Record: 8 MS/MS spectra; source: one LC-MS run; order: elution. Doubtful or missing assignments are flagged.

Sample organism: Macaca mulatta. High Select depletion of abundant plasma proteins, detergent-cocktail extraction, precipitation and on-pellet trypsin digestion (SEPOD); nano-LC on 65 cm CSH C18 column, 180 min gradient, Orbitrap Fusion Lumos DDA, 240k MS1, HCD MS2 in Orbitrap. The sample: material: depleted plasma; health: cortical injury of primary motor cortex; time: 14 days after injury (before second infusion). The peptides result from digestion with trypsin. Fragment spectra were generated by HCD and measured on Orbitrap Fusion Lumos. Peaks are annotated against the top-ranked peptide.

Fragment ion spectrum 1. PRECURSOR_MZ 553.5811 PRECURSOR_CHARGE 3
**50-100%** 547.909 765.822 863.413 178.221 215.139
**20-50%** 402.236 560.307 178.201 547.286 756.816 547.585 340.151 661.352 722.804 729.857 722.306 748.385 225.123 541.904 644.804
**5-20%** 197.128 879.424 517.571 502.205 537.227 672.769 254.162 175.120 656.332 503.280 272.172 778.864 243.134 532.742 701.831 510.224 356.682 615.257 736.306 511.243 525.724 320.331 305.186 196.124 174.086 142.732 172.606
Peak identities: 175.120 = y1 | 502.205 = b8++ | 547.909 = prec-NH3+++ | 615.257 = y9++ | 656.332 = y5 | 672.769 = y10++ | 722.306 = y11++ | 722.804 = y11++ iso1 | 756.816 = y12-H2O++ | 765.822 = y12++
Rank 1: KSVDEYKDC[+57.0215]HLAR plus a calcium ion in place of two protons (+37.947 Da), site not determined
Conf.: probable
Lower-ranked matches: none
Observed mass: 1657.721 Da

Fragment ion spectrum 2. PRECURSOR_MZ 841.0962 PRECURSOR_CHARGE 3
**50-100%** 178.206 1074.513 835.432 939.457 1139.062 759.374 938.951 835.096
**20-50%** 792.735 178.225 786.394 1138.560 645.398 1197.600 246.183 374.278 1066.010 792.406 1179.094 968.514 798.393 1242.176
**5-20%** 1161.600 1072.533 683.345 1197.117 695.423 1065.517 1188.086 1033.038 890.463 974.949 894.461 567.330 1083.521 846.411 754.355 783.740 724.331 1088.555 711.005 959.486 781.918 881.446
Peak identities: 246.183 = y2 | 374.278 = y3 | 645.398 = y6 | 835.096 = prec-H2O+++ | 835.432 = prec-NH3+++ | 881.446 = b16++ | 938.951 = b17++ | 939.457 = b17++ iso1 | 968.514 = y9 | 1074.513 = b20++ | 1138.560 = b21++ | 1139.062 = b21++ iso1 | 1179.094 = b22-H2O++ | 1188.086 = b22++
Rank 1: KAEEEHLGILGPQLHADVGDKVK, carrying a calcium ion in place of two protons (+37.947 Da) at an undetermined site
Conf.: uncertain
Lower-ranked matches: none
Observed mass: 2520.267 Da

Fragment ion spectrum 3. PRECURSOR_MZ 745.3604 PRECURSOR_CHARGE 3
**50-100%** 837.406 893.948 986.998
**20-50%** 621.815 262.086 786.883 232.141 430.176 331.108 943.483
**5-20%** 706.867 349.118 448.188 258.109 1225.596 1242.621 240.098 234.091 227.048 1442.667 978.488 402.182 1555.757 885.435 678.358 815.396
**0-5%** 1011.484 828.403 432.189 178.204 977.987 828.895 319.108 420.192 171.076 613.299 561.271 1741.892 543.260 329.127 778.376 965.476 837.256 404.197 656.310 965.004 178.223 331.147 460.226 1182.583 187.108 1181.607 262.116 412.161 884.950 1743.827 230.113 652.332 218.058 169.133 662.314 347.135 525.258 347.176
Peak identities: 171.076 = int(P[+15.9949]G) | 187.108 = int(SV) | 218.058 = int(C[+57.0215]G) | 232.141 = y2 | 234.091 = a2 | 262.086 = b2 | 319.108 = int(TC[+57.0215]G) | 331.108 = b3-H2O | 331.147 = int(C[+57.0215]GI) | 349.118 = b3 | 420.192 = a4 | 430.176 = b4-H2O | 432.189 = int(ITC[+57.0215]G) | 448.188 = b4 | 460.226 = int(C[+57.0215]SVI) | 543.260 = b5-H2O | 561.271 = b5 | 613.299 = y12-NH3++ | 621.815 = y12++ | 656.310 = y6-NH3 | 662.314 = b6 | 678.358 = y13++ | 706.867 = y14++ | 778.376 = y15-NH3++ | 786.883 = y15++ | 828.403 = y16-H2O++ | 828.895 = y16-NH3++ | 837.406 = y16++ | 884.950 = y17-H2O++ | 885.435 = y17-NH3++ | 893.948 = y17++ | 943.483 = y18++ | 977.987 = y19-H2O++ | 978.488 = y19-NH3++ | 986.998 = y19++ | 1225.596 = y12-NH3 | 1242.621 = y12 | 1442.667 = b14-H2O
Rank 1: TC[+57.0215]SVITC[+57.0215]GIPVTNGTP[+15.9949]GRDGR
Conf.: favoured
Lower-ranked matches: none
Observed mass: 2233.059 Da

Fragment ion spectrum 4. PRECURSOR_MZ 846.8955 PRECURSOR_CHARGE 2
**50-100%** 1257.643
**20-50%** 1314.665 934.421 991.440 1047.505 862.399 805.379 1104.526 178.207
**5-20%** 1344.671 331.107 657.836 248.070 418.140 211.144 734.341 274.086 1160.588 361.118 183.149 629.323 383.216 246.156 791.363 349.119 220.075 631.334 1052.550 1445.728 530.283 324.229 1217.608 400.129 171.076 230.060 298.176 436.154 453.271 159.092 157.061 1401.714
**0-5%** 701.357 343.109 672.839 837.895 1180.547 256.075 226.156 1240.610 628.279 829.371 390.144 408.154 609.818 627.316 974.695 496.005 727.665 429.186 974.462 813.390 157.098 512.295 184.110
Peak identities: 183.149 = int(PL-CO) | 211.144 = int(PL) | 220.075 = a2 | 230.060 = b2-H2O | 248.070 = b2 | 298.176 = int(SPL) | 324.229 = int(PLL) | 331.107 = b3-H2O | 343.109 = int(EAC[+57.0215]-H2O) | 349.119 = b3 | 361.118 = int(EAC[+57.0215]) | 408.154 = a4 | 418.140 = b4-H2O | 436.154 = b4 | 453.271 = int(PLLE) | 628.279 = b6-H2O | 629.323 = y10++ | 672.839 = y11++ | 734.341 = y5 | 805.379 = y6 | 837.895 = prec-H2O++ | 934.421 = y7 | 1047.505 = y8 | 1160.588 = y9 | 1240.610 = y10-NH3 | 1257.643 = y10 | 1344.671 = y11 | 1445.728 = y12
Rank 1: C[+57.0215]STSPLLEAC[+57.0215]TFHR[+14.0157]
Conf.: probable
Lower-ranked matches: none
Bonds covered: 8 of 13; Observed mass: 1691.776 Da

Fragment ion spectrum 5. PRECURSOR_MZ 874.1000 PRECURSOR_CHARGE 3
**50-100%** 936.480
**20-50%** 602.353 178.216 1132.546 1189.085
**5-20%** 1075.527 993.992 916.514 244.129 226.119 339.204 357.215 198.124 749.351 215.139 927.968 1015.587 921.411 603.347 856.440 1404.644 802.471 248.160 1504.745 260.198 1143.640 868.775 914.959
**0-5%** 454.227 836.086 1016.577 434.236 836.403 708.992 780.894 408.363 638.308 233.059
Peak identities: 215.139 = int(TI) | 226.119 = b2-H2O | 244.129 = b2 | 339.204 = b3-H2O | 357.215 = b3 | 434.236 = y4 | 454.227 = b4-NH3 | 749.351 = b6 | 780.894 = y13++ | 921.411 = y8 | 927.968 = y16-NH3++ | 936.480 = y16++ | 993.992 = y17++ | 1075.527 = y18++ | 1132.546 = y19++ | 1189.085 = y20++
Rank 1: N[+0.9840]KLNYDPTIRPIC[+57.0215]LPC[+57.0215]TEGTTR
Conf.: probable
Lower-ranked matches: none
Bonds covered: 8 of 21; Observed mass: 2619.278 Da

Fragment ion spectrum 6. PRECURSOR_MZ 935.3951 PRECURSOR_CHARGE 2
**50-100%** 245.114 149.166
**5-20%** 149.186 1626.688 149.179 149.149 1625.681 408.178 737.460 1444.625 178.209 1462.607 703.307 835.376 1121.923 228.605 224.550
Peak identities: 245.114 = y2 | 408.178 = y3 | 703.307 = b6-NH3 | 1444.625 = b12-H2O | 1462.607 = b12 | 1625.681 = b13 | 1626.688 = b13 iso1
Rank 1: QEHPVETEYDSFYPE
Conf.: uncertain
Lower-ranked matches: none
Observed mass: 1868.776 Da

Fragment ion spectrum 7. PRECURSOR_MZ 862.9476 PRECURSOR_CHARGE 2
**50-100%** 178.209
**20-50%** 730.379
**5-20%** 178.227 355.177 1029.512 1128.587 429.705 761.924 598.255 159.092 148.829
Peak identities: 159.092 = immonium W | 355.177 = int(PAW) | 730.379 = y7 | 1029.512 = y10 | 1128.587 = y11
Rank 1: EIPAWVALDPAAQN[+0.9840]TK
Conf.: uncertain
Lower-ranked matches: EIPAWVALDPAAQ[+0.9840]NTK, outside chance
Too few site-determining ions to place the modification firmly.
Observed mass: 1723.881 Da

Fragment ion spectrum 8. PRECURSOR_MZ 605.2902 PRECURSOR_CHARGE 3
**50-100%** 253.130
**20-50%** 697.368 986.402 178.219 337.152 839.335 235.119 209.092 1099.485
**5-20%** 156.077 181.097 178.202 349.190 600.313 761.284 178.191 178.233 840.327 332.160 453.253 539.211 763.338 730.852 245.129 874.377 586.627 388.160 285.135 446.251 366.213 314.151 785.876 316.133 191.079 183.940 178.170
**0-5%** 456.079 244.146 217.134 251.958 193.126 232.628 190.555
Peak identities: 156.077 = y1 | 209.092 = b2-H2O | 217.134 = int(PF-CO) | 235.119 = y2-H2O | 245.129 = int(PF) | 253.130 = y2 | 285.135 = int(HF) | 314.151 = int(PFS-H2O) | 332.160 = int(PFS) | 337.152 = b3-H2O | 349.190 = y6++ | 366.213 = y3 | 388.160 = int(SYH) | 453.253 = y4 | 539.211 = b5-H2O | 600.313 = y5 | 697.368 = y6 | 785.876 = y13-NH3++ | 839.335 = b7-H2O | 840.327 = b7-NH3 | 986.402 = b8-H2O | 1099.485 = b9-H2O
Rank 1: EPQDSYHFLPFSLPH
Conf.: probable
Lower-ranked matches: none
Bonds covered: 6 of 14; Observed mass: 1812.849 Da; Specificity: one end was not made by the enzyme